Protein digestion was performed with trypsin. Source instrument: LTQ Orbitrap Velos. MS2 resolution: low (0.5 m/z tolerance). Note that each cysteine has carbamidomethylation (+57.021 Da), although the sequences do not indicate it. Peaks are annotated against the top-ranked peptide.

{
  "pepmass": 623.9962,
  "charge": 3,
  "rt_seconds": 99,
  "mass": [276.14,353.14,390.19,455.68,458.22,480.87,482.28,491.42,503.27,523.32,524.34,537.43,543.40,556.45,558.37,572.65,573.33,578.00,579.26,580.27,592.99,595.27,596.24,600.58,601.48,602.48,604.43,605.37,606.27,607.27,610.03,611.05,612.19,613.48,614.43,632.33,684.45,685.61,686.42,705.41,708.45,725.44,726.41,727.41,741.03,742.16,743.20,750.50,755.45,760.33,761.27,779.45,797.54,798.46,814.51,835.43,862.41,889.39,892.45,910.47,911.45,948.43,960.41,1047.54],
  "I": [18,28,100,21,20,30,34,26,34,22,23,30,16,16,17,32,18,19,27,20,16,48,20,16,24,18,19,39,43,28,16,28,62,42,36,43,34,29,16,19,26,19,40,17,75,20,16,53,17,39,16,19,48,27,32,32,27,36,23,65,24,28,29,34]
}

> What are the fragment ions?
276.14 = y2, 353.14 = b3-H2O, 390.19 = y3, 455.68 = b8^2, 480.87 = y8^2, 482.28 = b9-H2O^2 or b4-H2O, 491.42 = b9^2, 503.27 = y4, 537.43 = y9^2, 572.65 = y10^2, 595.27 = b5-H2O, 611.05 = b11-H2O^2, 632.33 = y5, 684.45 = b12^2, 708.45 = b6-H2O, 726.41 = b6, 727.41 = b6 M+1, 741.03 = b13^2, 750.50 = y13^2, 760.33 = y6, 761.27 = y6 M+1, 779.45 = b7-H2O, 814.51 = y14^2, 889.39 = y7, 910.47 = b8, 911.45 = b8 M+1, 960.41 = y8

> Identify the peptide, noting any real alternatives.
ELQEIIAIAEQELNEK
Confidence: 99%
Lower-ranked matches: none in contention